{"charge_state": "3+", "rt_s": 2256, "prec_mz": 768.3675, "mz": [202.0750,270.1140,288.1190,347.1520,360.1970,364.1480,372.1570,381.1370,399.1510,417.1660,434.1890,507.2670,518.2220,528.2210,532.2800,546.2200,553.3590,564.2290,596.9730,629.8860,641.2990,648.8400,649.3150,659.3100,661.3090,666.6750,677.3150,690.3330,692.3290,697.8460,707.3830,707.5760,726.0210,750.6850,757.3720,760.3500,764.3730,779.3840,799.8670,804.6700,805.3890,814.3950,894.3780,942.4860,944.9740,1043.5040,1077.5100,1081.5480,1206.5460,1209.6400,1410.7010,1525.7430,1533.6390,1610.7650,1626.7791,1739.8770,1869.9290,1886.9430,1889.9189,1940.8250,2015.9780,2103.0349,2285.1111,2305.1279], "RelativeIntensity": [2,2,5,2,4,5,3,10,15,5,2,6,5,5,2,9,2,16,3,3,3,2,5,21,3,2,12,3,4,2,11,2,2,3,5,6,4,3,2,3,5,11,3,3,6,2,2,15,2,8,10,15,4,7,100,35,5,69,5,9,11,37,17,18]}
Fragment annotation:
360.1970	y3
507.2670	y4
707.3830	y6
1081.5480	y9
1209.6400	y10
648.8400	y11(2+)
1410.7010	y12
1525.7430	y13
1626.7791	y14
1739.8770	y15
1886.9430	y16
2015.9780	y17
2103.0349	y18
288.1190	b3
417.1660	b4
564.2290	b5
677.3150	b6
805.3890	y14-NH3(2+)
1869.9290	y16-NH3
1043.5040	y18-NH3(2+)
399.1510	b4-H2O
546.2200	b5-H2O
659.3100	b6-H2O
760.3500	b7-H2O
364.1480	internal SEF
Candidate sequences:
#1 EASEFITDNSKPNYSIFNAR: 0.99
Chemical formula: C101H151N27O35
Share of listed intensity explained: 71%
Backbone bonds with an ion: 13 of 19
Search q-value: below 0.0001
Protein: Aminopeptidase (SAMN05444388_11423, A0A1M5UJM0)
Protein positions: 708-727
Neutral mass: 2302.081 Da

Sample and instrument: Taxonomy: Flavobacterium johnsoniae. The peptides result from digestion with trypsin. Run on timsTOF Pro.